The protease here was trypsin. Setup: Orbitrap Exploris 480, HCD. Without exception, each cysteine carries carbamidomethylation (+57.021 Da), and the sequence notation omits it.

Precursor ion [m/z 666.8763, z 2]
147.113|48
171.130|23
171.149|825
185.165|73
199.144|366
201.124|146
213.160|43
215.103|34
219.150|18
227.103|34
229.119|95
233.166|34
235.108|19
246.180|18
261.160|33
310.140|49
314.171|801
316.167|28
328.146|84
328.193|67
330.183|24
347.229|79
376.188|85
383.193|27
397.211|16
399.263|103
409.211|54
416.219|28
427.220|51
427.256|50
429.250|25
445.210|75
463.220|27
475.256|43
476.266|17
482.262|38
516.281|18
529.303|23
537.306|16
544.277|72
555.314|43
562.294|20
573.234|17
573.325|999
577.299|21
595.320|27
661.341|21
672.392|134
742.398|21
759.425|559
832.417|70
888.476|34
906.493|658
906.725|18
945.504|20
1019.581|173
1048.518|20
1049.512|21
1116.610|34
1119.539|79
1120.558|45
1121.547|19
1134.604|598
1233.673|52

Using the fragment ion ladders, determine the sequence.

The neutral mass is 1331.738 Da for the 2+ precursor at m/z 666.8763.

y series, read from the C-terminus, starting from water plus a proton (19.018):
y1 147.113: +128.095 = K
y2 246.180: +99.067 = V
y3 347.229: +101.049 = T
y5 573.325: +226.096 = a gap consistent with E + P
y6 672.392: +99.067 = V
y7 759.425: +87.033 = S
y8 906.493: +147.068 = F
y9 1019.581: +113.088 = L/I
y10 1134.604: +115.023 = D
y11 1233.673: +99.069 = V
From: last y ion; to: whole peptide (MH+); difference: 99.07 = V

b ladder, starting at 1.007 for a proton, read from the N-terminus:
b2 199.144: +198.137 = perhaps V + V
b3 314.171: +115.027 = D
b4 427.256: +113.085 = L/I

Sequence with mass gaps: VVDLFSV[226.096]TVK. Each L may be isoleucine.

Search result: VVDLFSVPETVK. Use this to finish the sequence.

- PE: calculated 226.095, observed 226.096
The whole peptide comes to 1331.734 Da, against 1331.738 measured.

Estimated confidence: near certain, 99%
Marked peaks: 147.113 (y(1)+), 246.180 (y(2)+), 347.229 (y(3)+), 573.325 (y(5)+), 672.392 (y(6)+), 759.425 (y(7)+), 906.493 (y(8)+), 1019.581 (y(9)+), 1134.604 (y(10)+), 1233.673 (y(11)+), 199.144 (b(2)+), 314.171 (b(3)+), 427.256 (b(4)+), 555.314 (y(5)-H2O+), 742.398 (y(7)-NH3+), 888.476 (y(8)-H2O+), 171.149 (a(2)+), 399.263 (a(4)+), 201.124 (internal-TV), 215.103 (internal-VD), 227.103 (internal-PE), 229.119 (internal-DL), 233.166 (internal-LF-CO), 235.108 (internal-FS), 261.160 (internal-LF), 376.188 (internal-DLF), 427.220 (internal-VPET), 463.220 (internal-DLFS), 475.256 (internal-VDLF)